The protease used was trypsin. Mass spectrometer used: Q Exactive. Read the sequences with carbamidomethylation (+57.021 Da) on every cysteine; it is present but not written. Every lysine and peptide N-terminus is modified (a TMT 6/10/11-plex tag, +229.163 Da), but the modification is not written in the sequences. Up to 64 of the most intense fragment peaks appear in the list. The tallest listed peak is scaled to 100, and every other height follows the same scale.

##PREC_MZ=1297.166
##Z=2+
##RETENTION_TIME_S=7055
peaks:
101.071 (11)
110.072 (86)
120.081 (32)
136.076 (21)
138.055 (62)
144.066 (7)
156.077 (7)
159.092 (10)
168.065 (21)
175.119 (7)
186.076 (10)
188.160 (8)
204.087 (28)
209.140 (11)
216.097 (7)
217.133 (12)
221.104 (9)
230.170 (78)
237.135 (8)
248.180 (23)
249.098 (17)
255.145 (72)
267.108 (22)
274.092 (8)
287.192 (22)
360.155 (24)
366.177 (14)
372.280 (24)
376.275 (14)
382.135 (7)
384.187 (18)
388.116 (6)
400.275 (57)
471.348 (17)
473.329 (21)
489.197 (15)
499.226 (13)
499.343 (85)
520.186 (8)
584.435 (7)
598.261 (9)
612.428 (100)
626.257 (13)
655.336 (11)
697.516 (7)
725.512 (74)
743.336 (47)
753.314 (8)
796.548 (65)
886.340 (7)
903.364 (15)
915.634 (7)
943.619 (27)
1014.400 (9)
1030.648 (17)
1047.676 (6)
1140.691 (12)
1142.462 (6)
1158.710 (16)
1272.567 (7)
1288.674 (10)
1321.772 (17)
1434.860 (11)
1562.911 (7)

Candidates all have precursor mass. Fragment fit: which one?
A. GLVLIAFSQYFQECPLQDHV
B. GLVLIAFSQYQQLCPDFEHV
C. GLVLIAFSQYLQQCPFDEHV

(C)

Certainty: very strong
Peak assignments:
* 101.071 = imm(Q)
* 110.072 = imm(H)
* 120.081 = imm(F)
* 136.076 = imm(Y)
* 216.097 = int SQ
* 230.170 = whole tag
* 237.135 = y2-H2O
* 249.098 = int EH-H2O
* 255.145 = y2
* 267.108 = int EH
* 287.192 = b1
* 360.155 = int PFD
* 366.177 = y3-H2O
* 372.280 = a2
* 382.135 = int DEH
* 384.187 = y3
* 400.275 = b2
* 471.348 = a3
* 489.197 = int PFDE
* 499.343 = b3
* 520.186 = int CPFD
* 584.435 = a4
* 612.428 = b4
* 626.257 = int PFDEH
* 697.516 = a5
* 725.512 = b5
* 743.336 = y6
* 796.548 = b6
* 903.364 = y7
* 943.619 = b7
* 1014.400 = y8-NH3
* 1030.648 = b8
* 1140.691 = b9-H2O
* 1142.462 = y9-NH3
* 1158.710 = b9
* 1272.567 = y10
* 1321.772 = b10
* 1434.860 = b11
* 1562.911 = b12